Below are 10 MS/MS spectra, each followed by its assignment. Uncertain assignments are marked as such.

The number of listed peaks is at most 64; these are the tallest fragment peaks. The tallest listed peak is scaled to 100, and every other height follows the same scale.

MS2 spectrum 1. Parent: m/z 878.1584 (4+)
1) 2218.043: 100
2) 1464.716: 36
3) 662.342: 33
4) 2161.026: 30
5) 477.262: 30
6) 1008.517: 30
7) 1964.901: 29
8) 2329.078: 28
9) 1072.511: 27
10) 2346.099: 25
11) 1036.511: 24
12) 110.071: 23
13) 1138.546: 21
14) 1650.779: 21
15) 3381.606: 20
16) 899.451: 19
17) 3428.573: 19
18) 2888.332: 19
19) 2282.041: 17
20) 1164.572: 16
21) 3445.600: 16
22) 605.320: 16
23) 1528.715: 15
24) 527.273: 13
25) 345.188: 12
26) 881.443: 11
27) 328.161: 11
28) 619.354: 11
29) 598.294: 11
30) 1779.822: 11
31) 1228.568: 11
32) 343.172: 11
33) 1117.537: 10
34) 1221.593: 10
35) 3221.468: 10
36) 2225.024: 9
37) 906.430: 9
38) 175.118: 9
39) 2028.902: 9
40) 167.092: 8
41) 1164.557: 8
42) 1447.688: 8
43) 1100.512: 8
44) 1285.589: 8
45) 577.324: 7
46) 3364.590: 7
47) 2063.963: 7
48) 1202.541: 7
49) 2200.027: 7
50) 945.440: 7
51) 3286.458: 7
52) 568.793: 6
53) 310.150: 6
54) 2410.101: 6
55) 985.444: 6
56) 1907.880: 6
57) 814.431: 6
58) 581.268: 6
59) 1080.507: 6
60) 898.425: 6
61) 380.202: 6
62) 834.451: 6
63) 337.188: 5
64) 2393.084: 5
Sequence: (tmtpro)-GDQGPM(ox)GHQGPVGQEGEP(ox)GRP(ox)GSP(ox)GLP(ox)GM(ox)P(ox)GR, 0.40
Neutral mass: 3508.604 Da
Ions assigned: {"175.118": "y1", "345.188": "y3", "945.440": "y9", "1202.541": "y12", "1528.715": "y15", "2028.902": "y20", "2225.024": "y22", "2282.041": "y23", "2410.101": "y24", "477.262": "b2", "605.320": "b3", "662.342": "b4", "906.430": "b6", "1100.512": "b8", "1228.568": "b9", "1285.589": "b10", "898.425": "b15²⁺", "328.161": "y3-NH3", "598.294": "y6-CH4SO", "881.443": "y9-CH4SO", "1138.546": "y12-CH4SO", "1464.716": "y15-CH4SO", "1650.779": "y17-CH4SO", "1779.822": "y18-CH4SO", "1907.880": "y19-CH4SO", "1964.901": "y20-CH4SO", "2063.963": "y21-CH4SO", "2161.026": "y22-CH4SO", "2218.043": "y23-CH4SO", "2346.099": "y24-CH4SO", "2393.084": "y24-NH3", "899.451": "b7-CH4SO", "1036.511": "b8-CH4SO", "1164.572": "b9-CH4SO", "1221.593": "b10-CH4SO", "577.324": "a3", "1072.511": "a8", "110.071": "imm. H"}

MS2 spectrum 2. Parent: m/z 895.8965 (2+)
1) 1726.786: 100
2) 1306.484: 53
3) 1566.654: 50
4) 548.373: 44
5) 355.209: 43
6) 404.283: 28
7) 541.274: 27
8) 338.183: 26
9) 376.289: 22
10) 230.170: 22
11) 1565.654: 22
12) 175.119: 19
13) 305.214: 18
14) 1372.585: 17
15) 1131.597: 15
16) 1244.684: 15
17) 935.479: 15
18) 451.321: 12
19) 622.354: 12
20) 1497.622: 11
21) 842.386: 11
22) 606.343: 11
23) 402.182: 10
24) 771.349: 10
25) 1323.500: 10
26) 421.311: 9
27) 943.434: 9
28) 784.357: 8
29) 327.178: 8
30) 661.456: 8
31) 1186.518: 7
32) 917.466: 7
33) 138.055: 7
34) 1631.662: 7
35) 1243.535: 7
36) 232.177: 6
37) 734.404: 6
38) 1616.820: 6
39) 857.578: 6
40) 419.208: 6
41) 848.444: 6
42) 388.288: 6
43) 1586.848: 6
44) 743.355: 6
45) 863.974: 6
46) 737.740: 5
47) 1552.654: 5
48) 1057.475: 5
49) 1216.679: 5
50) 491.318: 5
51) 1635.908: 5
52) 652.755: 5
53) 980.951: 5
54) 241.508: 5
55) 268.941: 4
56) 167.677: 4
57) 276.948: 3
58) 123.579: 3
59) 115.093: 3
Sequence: [+304.2071]-VW[+31.9898]C[+45.9877]ATNEGEPM[+15.9949]R, 0.30; or [+304.2071]-VW[+31.9898]C[+45.9877]ATNEGEP[+15.9949]MR, 0.10
Neutral mass: 1789.778 Da
Ions assigned, assuming the first: {"175.119": "y1", "419.208": "y3", "404.283": "b1", "622.354": "b2", "771.349": "b3", "842.386": "b4", "943.434": "b5", "1057.475": "b6", "1186.518": "b7", "1243.535": "b8", "1372.585": "b9", "355.209": "y3-CH4SO", "402.182": "y3-NH3", "541.274": "y5-CH4SO", "784.357": "y7-CH4SO", "376.289": "a1", "743.355": "a3", "305.214": "whole tag"}

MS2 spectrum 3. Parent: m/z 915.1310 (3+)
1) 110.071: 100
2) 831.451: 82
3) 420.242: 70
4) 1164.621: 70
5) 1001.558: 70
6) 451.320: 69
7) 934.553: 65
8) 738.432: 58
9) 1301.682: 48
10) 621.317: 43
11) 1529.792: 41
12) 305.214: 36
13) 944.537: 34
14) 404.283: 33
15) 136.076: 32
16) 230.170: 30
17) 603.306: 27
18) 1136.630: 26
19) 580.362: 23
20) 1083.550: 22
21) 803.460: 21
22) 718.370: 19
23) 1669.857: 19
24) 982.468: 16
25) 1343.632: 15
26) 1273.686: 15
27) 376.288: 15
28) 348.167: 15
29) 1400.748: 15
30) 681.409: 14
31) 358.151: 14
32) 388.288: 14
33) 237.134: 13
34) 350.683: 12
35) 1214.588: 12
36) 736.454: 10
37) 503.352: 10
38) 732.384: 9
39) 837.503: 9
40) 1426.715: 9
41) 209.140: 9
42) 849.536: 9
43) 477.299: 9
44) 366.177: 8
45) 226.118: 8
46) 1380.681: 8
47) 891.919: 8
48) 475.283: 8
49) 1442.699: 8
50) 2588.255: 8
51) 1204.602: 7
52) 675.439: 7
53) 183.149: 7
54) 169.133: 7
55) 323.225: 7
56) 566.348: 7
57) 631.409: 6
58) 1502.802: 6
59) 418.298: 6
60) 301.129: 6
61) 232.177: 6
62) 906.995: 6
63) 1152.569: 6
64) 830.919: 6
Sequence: [+304.2071]-N[+0.9840]GGSPIIGYHVEMC[+45.9877]PVGTEK[+304.2071], 0.90
Protein's organism: Mus musculus | Neutral mass: 2742.371 Da
Ions assigned: {"451.320": "y1", "580.362": "y2", "681.409": "y3", "738.432": "y4", "837.503": "y5", "934.553": "y6", "1083.550": "y7", "1214.588": "y8", "1343.632": "y9", "1442.699": "y10", "420.242": "b1", "621.317": "b4", "718.370": "b5", "831.451": "b6", "944.537": "b7", "1001.558": "b8", "1164.621": "b9", "1301.682": "b10", "1400.748": "b11", "1529.792": "b12", "830.919": "b13²⁺", "891.919": "y13-NH3²⁺", "603.306": "b4-H2O", "803.460": "a6", "1136.630": "a9", "1273.686": "a10", "209.140": "int. HV-CO", "237.134": "int. HV", "301.129": "int. YH", "348.167": "int. HVE-H2O", "358.151": "int. GYH", "366.177": "int. HVE", "110.071": "imm. H", "136.076": "imm. Y", "305.214": "whole tag"}

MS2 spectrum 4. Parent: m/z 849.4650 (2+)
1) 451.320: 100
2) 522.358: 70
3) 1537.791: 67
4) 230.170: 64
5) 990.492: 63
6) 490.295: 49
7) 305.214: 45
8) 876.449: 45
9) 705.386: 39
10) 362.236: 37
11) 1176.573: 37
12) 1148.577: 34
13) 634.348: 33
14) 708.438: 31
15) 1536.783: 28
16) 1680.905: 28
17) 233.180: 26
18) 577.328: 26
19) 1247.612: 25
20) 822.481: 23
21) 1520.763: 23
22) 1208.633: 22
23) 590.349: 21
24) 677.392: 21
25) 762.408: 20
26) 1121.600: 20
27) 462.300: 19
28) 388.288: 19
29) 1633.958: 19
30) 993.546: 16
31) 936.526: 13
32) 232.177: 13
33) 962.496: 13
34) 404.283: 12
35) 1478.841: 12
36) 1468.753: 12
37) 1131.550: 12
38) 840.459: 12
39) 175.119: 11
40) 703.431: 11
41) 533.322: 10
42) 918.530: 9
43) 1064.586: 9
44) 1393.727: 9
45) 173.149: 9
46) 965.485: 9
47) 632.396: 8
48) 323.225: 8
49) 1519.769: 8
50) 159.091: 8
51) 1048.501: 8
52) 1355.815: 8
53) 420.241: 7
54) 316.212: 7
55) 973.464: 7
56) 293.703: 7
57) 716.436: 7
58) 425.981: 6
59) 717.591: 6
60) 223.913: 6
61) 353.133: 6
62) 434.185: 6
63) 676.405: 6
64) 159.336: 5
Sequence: (tmtpro)-GQSGAGNNWAK(tmtpro), 0.99
Modifications: a TMTpro tag on the N-terminus and a TMTpro tag on K11 | Neutral mass: 1696.915 Da | Specificity: one end was not made by the enzyme
Ions assigned: {"451.320": "y1", "522.358": "y2", "708.438": "y3", "822.481": "y4", "936.526": "y5", "993.546": "y6", "1064.586": "y7", "1121.600": "y8", "1208.633": "y9", "362.236": "b1", "490.295": "b2", "577.328": "b3", "634.348": "b4", "705.386": "b5", "762.408": "b6", "876.449": "b7", "990.492": "b8", "1176.573": "b9", "1247.612": "b10", "973.464": "b8-NH3", "462.300": "a2", "677.392": "a5", "962.496": "a8", "1148.577": "a9", "840.459": "parent-H2O²⁺", "159.091": "imm. W", "305.214": "whole tag"}

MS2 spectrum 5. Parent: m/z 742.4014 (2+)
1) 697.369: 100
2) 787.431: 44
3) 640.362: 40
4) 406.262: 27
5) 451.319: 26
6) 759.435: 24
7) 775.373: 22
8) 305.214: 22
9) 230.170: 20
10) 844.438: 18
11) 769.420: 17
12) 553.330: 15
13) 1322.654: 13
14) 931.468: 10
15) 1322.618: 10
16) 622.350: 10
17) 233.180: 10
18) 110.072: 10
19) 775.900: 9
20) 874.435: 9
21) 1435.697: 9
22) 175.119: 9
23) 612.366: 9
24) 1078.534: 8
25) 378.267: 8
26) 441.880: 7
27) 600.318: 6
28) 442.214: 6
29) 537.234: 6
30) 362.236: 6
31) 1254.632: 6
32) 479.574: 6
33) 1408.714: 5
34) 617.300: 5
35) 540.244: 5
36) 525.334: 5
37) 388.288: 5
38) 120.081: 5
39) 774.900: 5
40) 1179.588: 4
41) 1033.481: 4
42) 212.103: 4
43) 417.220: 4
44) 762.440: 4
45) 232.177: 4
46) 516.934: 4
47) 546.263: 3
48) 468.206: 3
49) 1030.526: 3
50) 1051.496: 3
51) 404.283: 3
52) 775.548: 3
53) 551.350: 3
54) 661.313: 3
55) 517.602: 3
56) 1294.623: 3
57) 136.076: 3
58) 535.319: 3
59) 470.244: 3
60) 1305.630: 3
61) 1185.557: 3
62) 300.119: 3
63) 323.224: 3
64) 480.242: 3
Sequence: [+304.2071]-TFSFPC[+45.9877]K[+304.2071], 0.90
Neutral mass: 1482.788 Da
Ions assigned: {"451.319": "y1", "600.318": "y2", "697.369": "y3", "844.438": "y4", "931.468": "y5", "1078.534": "y6", "406.262": "b1", "553.330": "b2", "640.362": "b3", "787.431": "b4", "1033.481": "b6", "535.319": "b2-H2O", "622.350": "b3-H2O", "769.420": "b4-H2O", "378.267": "a1", "525.334": "a2", "612.366": "a3", "759.435": "a4", "120.081": "imm. F", "305.214": "whole tag"}

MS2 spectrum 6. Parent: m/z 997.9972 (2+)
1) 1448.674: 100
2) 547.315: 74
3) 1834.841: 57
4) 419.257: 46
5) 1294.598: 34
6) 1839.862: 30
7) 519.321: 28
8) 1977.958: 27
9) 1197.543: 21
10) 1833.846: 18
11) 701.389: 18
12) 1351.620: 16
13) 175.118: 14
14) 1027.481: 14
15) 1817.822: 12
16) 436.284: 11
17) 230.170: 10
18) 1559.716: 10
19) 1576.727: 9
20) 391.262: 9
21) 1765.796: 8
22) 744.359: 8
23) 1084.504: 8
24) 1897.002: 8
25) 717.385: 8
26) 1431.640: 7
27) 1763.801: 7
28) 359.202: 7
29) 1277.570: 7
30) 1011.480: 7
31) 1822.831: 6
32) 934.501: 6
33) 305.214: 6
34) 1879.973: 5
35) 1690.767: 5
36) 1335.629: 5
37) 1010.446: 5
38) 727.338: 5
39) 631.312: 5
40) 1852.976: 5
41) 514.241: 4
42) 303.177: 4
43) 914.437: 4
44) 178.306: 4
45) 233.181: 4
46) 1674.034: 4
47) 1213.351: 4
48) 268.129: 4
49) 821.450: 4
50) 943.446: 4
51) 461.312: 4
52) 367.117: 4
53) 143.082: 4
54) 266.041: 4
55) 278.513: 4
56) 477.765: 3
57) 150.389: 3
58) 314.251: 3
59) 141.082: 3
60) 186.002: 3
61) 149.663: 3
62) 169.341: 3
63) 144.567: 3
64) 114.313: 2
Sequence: (tmtpro)-NQPGPP(ox)GP(ox)P(ox)GP(ox)P(ox)GSAGAR, 0.75
Neutral mass: 1993.980 Da
Ions assigned: {"175.118": "y1", "303.177": "y3", "631.312": "y7", "744.359": "y8", "914.437": "y10", "1027.481": "y11", "514.241": "y11²⁺", "1084.504": "y12", "1197.543": "y13", "1294.598": "y14", "1351.620": "y15", "1448.674": "y16", "1576.727": "y17", "419.257": "b1", "547.315": "b2", "701.389": "b4", "727.338": "y8-NH3", "1010.446": "y11-NH3", "1277.570": "y14-NH3", "1431.640": "y16-NH3", "1559.716": "y17-NH3", "391.262": "a1", "519.321": "a2", "268.129": "int. GPP(ox)", "305.214": "whole tag"}

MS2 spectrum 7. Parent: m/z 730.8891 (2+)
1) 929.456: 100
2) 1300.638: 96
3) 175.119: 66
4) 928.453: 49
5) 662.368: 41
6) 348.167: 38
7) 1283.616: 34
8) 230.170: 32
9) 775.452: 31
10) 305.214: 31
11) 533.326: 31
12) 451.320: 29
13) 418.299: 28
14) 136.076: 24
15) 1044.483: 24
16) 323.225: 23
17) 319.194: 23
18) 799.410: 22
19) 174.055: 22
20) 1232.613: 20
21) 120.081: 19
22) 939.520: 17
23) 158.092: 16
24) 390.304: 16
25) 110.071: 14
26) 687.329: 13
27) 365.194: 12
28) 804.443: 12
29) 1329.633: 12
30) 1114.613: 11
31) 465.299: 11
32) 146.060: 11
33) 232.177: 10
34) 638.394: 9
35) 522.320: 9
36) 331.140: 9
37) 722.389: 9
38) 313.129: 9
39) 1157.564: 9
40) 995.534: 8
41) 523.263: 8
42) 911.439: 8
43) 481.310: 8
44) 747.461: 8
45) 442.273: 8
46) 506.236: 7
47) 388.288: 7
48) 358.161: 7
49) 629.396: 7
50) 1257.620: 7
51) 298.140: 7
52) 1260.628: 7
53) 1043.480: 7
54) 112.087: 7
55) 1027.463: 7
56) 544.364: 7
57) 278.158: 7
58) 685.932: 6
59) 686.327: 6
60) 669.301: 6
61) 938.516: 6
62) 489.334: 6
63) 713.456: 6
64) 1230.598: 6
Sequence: (tmtpro)-LDELYGTW(kyn)R, 0.90
Modifications: a TMTpro tag on the N-terminus and oxidation to kynurenine on W8 | Protein's organism: Mus musculus | Neutral mass: 1459.764 Da
Ions assigned: {"175.119": "y1", "365.194": "y2", "523.263": "y4", "686.327": "y5", "799.410": "y6", "928.453": "y7", "1043.480": "y8", "418.299": "b1", "533.326": "b2", "662.368": "b3", "775.452": "b4", "938.516": "b5", "995.534": "b6", "158.092": "y1-NH3", "348.167": "y2-NH3", "506.236": "y4-NH3", "669.301": "y5-NH3", "390.304": "a1", "747.461": "a4", "358.161": "int. DEL", "112.087": "imm. R-NH3", "136.076": "imm. Y", "305.214": "whole tag"}

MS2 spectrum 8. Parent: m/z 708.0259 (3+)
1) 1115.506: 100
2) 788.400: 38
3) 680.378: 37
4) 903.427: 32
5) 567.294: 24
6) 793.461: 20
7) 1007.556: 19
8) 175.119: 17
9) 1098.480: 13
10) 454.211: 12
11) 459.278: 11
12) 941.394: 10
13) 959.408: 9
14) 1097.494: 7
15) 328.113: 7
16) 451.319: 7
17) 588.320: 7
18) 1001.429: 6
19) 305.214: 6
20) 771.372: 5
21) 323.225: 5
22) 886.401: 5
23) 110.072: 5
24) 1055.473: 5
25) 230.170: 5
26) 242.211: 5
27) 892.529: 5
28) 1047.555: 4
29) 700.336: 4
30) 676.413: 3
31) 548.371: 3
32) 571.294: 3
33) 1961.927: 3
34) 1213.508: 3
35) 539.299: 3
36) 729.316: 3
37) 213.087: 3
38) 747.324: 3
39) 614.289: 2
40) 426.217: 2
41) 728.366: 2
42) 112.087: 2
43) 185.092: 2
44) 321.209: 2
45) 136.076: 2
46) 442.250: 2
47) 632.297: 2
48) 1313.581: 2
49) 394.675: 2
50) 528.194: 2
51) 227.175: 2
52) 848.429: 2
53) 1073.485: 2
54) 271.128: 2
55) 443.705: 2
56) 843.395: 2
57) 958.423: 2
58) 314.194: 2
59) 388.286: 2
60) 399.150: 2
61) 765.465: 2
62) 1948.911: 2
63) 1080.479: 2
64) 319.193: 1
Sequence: [+304.2071]-C[+45.9877]ILLVDPDDAEEQRR, 0.90
Protein's organism: Mus musculus | Neutral mass: 2121.056 Da
Ions assigned: {"175.119": "y1", "459.278": "y3", "588.320": "y4", "788.400": "y6", "903.427": "y7", "1115.506": "y9", "454.211": "b1", "567.294": "b2", "680.378": "b3", "793.461": "b4", "892.529": "b5", "1007.556": "b6", "314.194": "y2-NH3", "442.250": "y3-NH3", "571.294": "y4-NH3", "700.336": "y5-NH3", "771.372": "y6-NH3", "886.401": "y7-NH3", "443.705": "y7-NH3²⁺", "1001.429": "y8-NH3", "1097.494": "y9-H2O", "1098.480": "y9-NH3", "1213.508": "y10-NH3", "426.217": "a1", "539.299": "a2", "765.465": "a4", "185.092": "int. DP-CO", "213.087": "int. DP", "227.175": "int. IL", "328.113": "int. DPD", "399.150": "int. PDDA", "528.194": "int. PDDAE", "112.087": "imm. R-NH3", "305.214": "whole tag"}

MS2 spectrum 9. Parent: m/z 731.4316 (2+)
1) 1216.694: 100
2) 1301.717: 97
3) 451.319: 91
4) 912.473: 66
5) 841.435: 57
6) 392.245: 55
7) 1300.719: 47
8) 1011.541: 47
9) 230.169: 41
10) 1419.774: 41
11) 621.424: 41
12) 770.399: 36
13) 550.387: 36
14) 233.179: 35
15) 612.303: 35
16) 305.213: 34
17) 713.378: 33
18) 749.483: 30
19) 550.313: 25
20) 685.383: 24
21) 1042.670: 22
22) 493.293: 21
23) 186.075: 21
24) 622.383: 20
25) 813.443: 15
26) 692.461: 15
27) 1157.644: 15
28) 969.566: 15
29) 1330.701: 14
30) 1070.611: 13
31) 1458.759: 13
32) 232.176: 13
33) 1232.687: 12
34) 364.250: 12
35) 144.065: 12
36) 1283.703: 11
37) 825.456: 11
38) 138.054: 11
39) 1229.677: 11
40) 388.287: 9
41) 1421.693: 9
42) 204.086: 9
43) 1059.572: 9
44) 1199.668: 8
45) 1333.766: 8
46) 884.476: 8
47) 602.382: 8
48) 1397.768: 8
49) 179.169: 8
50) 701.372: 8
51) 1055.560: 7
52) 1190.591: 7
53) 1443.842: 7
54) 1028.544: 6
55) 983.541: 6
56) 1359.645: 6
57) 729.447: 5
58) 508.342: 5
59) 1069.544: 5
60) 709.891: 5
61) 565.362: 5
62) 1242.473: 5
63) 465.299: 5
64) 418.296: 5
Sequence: (tmtpro)-STGYGAAVK(tmtpro), 0.99
Modifications: a TMTpro tag on the N-terminus and a TMTpro tag on K9 | Protein's organism: Mus musculus | Neutral mass: 1460.849 Da | Specificity: one end was not made by the enzyme
Ions assigned: {"451.319": "y1", "550.387": "y2", "621.424": "y3", "692.461": "y4", "749.483": "y5", "969.566": "y7", "1070.611": "y8", "392.245": "b1", "493.293": "b2", "550.313": "b3", "713.378": "b4", "770.399": "b5", "841.435": "b6", "912.473": "b7", "1011.541": "b8", "364.250": "a1", "465.299": "a2", "685.383": "a4", "813.443": "a6", "884.476": "a7", "983.541": "a8", "305.213": "whole tag"}

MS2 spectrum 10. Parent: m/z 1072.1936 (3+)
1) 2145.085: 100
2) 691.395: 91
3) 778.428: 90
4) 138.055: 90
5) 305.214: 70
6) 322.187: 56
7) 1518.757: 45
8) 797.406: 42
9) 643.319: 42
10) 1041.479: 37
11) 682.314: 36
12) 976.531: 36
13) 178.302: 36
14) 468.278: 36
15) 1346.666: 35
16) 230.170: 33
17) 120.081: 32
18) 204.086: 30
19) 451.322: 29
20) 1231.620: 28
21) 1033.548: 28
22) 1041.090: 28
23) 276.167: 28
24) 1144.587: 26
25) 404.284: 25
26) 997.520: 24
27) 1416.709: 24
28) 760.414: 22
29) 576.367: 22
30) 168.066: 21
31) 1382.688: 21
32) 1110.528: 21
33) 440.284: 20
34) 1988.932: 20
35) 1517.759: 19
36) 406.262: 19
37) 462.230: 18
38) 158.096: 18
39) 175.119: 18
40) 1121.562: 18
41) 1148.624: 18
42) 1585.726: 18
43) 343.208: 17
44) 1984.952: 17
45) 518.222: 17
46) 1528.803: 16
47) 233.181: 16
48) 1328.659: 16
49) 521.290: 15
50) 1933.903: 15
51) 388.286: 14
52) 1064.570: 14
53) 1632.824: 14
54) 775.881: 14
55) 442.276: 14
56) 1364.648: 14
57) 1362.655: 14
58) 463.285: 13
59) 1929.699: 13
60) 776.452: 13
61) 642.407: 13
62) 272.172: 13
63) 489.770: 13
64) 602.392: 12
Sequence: (tmtpro)-TGLDSPTGFDSSDITANSFTVHW(diox)VAPR, 0.90
Modifications: a TMTpro tag on the N-terminus and dioxidation on W23 | Protein's organism: Mus musculus | Neutral mass: 3213.559 Da
Ions assigned: {"175.119": "y1", "272.172": "y2", "343.208": "y3", "442.276": "y4", "797.406": "y6", "997.520": "y8", "1144.587": "y9", "1231.620": "y10", "1416.709": "y12", "1517.759": "y13", "406.262": "b1", "463.285": "b2", "576.367": "b3", "691.395": "b4", "778.428": "b5", "976.531": "b7", "1033.548": "b8", "1382.688": "b11", "643.319": "y5-NH3", "760.414": "b5-H2O", "518.222": "int. PTGFD", "120.081": "imm. F", "305.214": "whole tag"}

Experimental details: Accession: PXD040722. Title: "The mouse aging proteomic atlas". Source species: Mus musculus. The proteins underwent trypsin digestion. The data come from Orbitrap Fusion Lumos.